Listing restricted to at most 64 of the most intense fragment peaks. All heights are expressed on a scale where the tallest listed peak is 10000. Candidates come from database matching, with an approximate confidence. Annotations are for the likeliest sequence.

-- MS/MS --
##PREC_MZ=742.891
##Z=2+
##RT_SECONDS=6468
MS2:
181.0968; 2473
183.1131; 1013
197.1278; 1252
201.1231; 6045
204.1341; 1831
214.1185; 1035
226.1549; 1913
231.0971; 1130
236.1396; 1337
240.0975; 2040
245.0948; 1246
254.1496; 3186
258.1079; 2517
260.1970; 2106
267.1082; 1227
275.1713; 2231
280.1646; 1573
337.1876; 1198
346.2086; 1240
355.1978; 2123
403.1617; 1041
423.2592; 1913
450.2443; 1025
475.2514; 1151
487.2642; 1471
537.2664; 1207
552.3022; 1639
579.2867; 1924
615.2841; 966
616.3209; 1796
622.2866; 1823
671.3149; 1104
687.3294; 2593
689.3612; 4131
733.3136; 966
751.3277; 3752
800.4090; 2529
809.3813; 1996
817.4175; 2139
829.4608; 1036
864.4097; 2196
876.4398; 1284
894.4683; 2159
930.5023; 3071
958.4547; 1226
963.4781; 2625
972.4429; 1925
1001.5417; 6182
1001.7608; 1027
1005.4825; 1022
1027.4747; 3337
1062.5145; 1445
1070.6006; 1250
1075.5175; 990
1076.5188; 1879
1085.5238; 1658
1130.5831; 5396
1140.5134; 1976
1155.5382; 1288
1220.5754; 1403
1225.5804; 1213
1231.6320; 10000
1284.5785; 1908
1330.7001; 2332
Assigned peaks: 260.20 y2 | 423.26 y3 | 552.30 y4 | 689.36 y5 | 817.42 y6 | 930.50 y7 | 1001.54 y8 | 1130.58 y9 | 1231.63 y10 | 616.32 y10^2 | 1330.70 y11 | 254.15 b3 | 355.20 b4 | 1062.51 b10 | 1225.58 b11 | 236.14 b3-18 | 337.19 b4-18 | 537.27 b6-18 | 226.15 a3 | 197.13 internal PV | 231.10 internal TE | 267.11 internal HE | 450.24 internal ALQH
Candidate sequences:
1) GPVTEALQHEYLK (very strong)
Modifications: none
Molecular formula: C67H105N17O21
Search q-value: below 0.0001
Protein match: Branched-chain-amino-acid aminotransferase (ilvE, Q8KC21)
Location: 276-288
Order not shown by the fragments: G1-P2, L12-K13
Probably mixed in: TVEQYIEM[Oxidation]EAAGK (2+, m/z 742.85): 201.12 b2 | 204.13 y2 | 275.17 y3 | 346.21 y4 | 475.25 y5 | 622.29 y6 | 751.33 y7 | 864.41 y8 | 1027.47 y9 | 1155.54 y10 | 1284.58 y11

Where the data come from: Source organism: Chlorobaculum tepidum TLS. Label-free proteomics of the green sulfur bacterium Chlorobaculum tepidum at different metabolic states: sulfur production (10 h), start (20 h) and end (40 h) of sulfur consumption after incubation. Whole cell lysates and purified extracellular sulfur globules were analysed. Sample conditions: material: whole cell lysate; time: 20 hours post incubation. The sample was digested using trypsin. The technique used to fragment the peptides was HCD.